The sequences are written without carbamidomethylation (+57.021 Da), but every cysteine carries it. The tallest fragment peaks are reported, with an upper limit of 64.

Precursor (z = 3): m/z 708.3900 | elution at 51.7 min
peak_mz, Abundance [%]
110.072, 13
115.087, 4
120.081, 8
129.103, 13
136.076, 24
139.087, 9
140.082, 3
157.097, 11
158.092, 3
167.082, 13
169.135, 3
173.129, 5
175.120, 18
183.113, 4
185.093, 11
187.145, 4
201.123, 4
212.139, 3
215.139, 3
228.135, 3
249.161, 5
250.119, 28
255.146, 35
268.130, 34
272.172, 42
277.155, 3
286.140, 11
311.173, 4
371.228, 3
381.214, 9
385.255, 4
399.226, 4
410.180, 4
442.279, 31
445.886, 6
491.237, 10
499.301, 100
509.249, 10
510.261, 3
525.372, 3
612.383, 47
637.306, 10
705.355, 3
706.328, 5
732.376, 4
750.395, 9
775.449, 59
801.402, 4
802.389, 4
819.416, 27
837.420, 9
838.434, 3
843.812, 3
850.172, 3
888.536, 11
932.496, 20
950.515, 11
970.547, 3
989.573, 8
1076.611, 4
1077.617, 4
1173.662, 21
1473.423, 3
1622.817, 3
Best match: NGHTVQLSLPSTLYLGGLPR
Reliability: confident, 99%
Mods: none; Calculated mass: 2122.1535 Da; Mass error: -2.5 ppm; Explained intensity: 83%; Bonds covered: 16 of 19; Protein match: Carbonic anhydrase 14 (CA14, Q9ULX7); Location: 82-101; Organism: Homo sapiens; Residues the ladder does not order: N1-T4
Peak labels: 175.120 = y1, 272.172 = y2, 385.255 = y3, 442.279 = y4, 499.301 = y5, 612.383 = y6, 775.449 = y7, 888.536 = y8, 989.573 = y9, 1076.611 = y10, 1173.662 = y11, 410.180 = b4, 509.249 = b5, 637.306 = b6, 750.395 = b7, 837.420 = b8, 950.515 = b9, 158.092 = y1-NH3, 255.146 = y2-NH3, 491.237 = b5-H2O, 732.376 = b7-H2O, 819.416 = b8-H2O, 932.496 = b9-H2O, 157.097 = int(PS-CO), 167.082 = int(PS-H2O), 173.129 = int(TV-CO), 183.113 = int(TV-H2O), 185.093 = int(PS), 187.145 = int(TL-CO), 201.123 = int(TV), 215.139 = int(TL), 228.135 = int(VQ), 249.161 = int(LY-CO), 268.130 = int(PST-H2O), 277.155 = int(LY), 286.140 = int(PST), 399.226 = int(LPST), 110.072 = imm(H), 136.076 = imm(Y), 1077.617 = y10 13C

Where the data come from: Material from Homo sapiens was analysed. Fragmented using HCD.